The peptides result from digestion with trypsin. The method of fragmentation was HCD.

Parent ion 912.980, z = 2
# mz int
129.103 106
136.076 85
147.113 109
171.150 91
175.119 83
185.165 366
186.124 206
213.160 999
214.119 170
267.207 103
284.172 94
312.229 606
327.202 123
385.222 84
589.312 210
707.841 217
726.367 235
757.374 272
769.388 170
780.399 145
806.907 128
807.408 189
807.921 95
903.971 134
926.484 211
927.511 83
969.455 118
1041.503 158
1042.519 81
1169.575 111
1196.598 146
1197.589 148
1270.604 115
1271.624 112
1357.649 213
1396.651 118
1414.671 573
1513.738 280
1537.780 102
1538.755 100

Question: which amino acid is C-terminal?
K = lysine.

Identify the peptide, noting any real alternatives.
  VLVVGSTQDSLHGFTHK - very strong, 99%

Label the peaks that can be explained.
- b2, 213.160
- b3, 312.229
- y13, 1414.671
- a2, 185.165
- y14, 1513.738
- y14^2, 757.374
- y6, 726.367
- y13^2, 707.841
- y12, 1357.649
- y8, 926.484
- y5, 589.312
- y15^2 iso1, 807.408
- y9, 1041.503
- p-H2O^2, 903.971
- y15^2, 806.907
- y13-H2O, 1396.651
- y10, 1169.575
- y1, 147.113
- y1-H2O, 129.103
- y2, 284.172
- y3, 385.222